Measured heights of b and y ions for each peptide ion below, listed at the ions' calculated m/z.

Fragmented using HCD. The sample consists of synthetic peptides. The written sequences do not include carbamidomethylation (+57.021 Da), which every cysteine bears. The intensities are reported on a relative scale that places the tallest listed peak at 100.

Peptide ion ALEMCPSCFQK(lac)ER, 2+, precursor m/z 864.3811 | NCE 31
175.119 17 y1
185.128 100 b2
304.162 13 y2
314.171 96 b3
445.212 23 b4
504.278 17 y3
632.336 18 y4
779.405 19 y5

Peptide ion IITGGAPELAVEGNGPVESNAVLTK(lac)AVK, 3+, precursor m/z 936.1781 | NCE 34
147.113 34 y1
227.175 48 b2
246.181 17 y2
317.218 37 y3
328.223 8 b3
385.245 4 b4
442.266 6 b5
513.303 34 b6
517.334 40 y4
618.382 59 y5
714.409 16 y13^2
731.466 93 y6
739.398 19 b8
742.920 7 y14^2
830.535 76 y7
852.483 22 b9
901.572 47 y8
923.520 26 b10
1015.615 43 y9
1022.588 10 b11
1102.647 100 y10
1151.631 6 b12
1231.689 80 y11
1330.758 9 y12
1379.717 11 b15
1427.810 41 y13
1484.832 22 y14
1655.896 13 y16
1784.939 8 y17

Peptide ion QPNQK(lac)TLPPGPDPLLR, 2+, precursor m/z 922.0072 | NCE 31
175.119 25 y1
226.119 19 b2
288.203 5 y2
340.162 13 b3
401.287 1 y3
481.277 15 y9^2
490.264 2 b8^2
498.340 53 y4
588.343 1 y11^2
668.336 5 b5
710.420 2 y6
767.441 3 y7
769.384 1 b6
778.409 1 b14^2
809.452 6 y14^2
864.494 21 y8
882.468 5 b7
961.547 100 y9
1074.631 10 y10
1133.595 1 b10
1175.678 15 y11
1230.648 1 b11
1375.794 7 y12
1503.853 1 y13
1555.812 1 b14
1617.896 3 y14

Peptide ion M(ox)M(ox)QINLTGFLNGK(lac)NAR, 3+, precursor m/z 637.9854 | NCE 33
175.119 30 y1
246.156 7 y2
295.078 5 b2
360.199 14 y3
423.137 10 b3
536.221 15 b4
560.315 6 y4
617.337 43 y5
650.264 33 b5
731.379 100 y6
763.348 14 b6
844.464 36 y7
921.417 14 b8
991.532 13 y8
1048.553 38 y9
1068.485 6 b9
1149.601 11 y10

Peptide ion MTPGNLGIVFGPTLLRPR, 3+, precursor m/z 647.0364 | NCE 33
175.119 7 y1
233.095 10 b2
272.172 5 y2
426.774 4 y7^2
455.285 7 y8^2
528.819 15 y9^2
578.353 27 y10^2
634.896 16 y11^2
663.406 82 y12^2
719.948 21 y13^2
776.970 21 y14^2
805.480 43 y15^2
852.541 3 y7
854.007 100 y16^2
904.531 4 y17^2
909.563 7 y8
1056.631 9 y9
1155.700 2 y10
1325.805 3 y12

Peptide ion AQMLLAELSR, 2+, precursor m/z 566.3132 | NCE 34
175.119 13 y1
200.103 78 b2
262.151 5 y2
331.143 26 b3
344.703 1 y6^2
375.235 12 y3
444.228 3 b4
504.278 13 y4
557.312 2 b5
575.315 49 y5
688.399 71 y6
757.391 1 b7
801.483 52 y7
932.523 100 y8

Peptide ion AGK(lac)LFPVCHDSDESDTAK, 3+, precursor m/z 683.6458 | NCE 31
129.066 10 b2
147.113 37 y1
218.150 7 y2
319.198 15 y3
329.182 100 b3
393.231 1 b7^2
426.683 1 y8^2
434.225 3 y4
442.266 11 b4
484.196 2 y9^2
521.257 2 y5
541.776 1 b9^2
552.726 4 y10^2
589.334 2 b5
642.806 1 b11^2
650.299 5 y6
682.275 1 y12^2
730.802 1 y13^2
785.456 1 b7
808.357 1 b14^2
852.358 5 y8
967.385 15 y9
989.447 1 y17^2
1104.444 7 y10
1264.475 1 y11

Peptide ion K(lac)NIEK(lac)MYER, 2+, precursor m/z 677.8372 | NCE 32
175.119 48 y1
279.150 1 b4^2
304.162 15 y2
315.166 100 b2
379.208 1 b5^2
399.694 1 y5^2
428.250 29 b3
467.225 29 y3
520.758 1 y7^2
557.293 8 b4
598.265 39 y4
757.409 3 b5
798.381 56 y5
888.450 1 b6
927.424 87 y6
1040.508 76 y7
1051.513 2 b7
1154.551 52 y8

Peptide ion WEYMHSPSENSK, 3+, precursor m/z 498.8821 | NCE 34
147.113 18 y1
234.145 21 y2
316.129 10 b2
331.161 30 y6^2
348.188 20 y3
374.150 4 b5^2
374.677 2 y7^2
443.207 28 y8^2
477.230 9 y4
479.193 7 b3
508.727 5 y9^2
564.262 25 y5
590.259 6 y10^2
654.780 8 y11^2
661.315 100 y6
748.347 59 y7
885.406 23 y8
1016.447 4 y9

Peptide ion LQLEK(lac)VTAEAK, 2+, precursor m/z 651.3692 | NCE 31
147.113 12 y1
218.150 22 y2
242.150 100 b2
260.142 1 y5^2
347.193 9 y3
355.234 15 b3
409.735 5 y7^2
418.230 14 y4
474.256 4 y8^2
478.277 1 b8^2
484.277 4 b4
519.277 33 y5
530.798 5 y9^2
578.316 1 b10^2
594.827 1 y10^2
618.346 27 y6
684.393 2 b5
783.461 1 b6
818.462 25 y7
947.504 34 y8
955.546 1 b8
1060.589 75 y9
1084.589 1 b9
1188.647 3 y10

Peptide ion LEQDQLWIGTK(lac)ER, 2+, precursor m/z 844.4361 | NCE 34
175.119 19 y1
243.134 14 b2
304.162 4 y2
371.193 8 b3
486.219 8 b4
504.278 8 y3
605.325 9 y4
614.278 8 b5
662.347 90 y5
727.362 5 b6
775.431 65 y6
913.441 3 b7
961.510 100 y7
1074.594 43 y8
1202.653 17 y9
1317.680 23 y10
1445.738 8 y11

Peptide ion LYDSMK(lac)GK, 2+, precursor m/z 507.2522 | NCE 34
147.113 6 y1
204.134 12 y2
277.155 9 b2
392.182 3 b3
404.250 33 y3
479.214 1 b4
535.291 12 y4
622.323 31 y5
737.350 100 y6
900.413 42 y7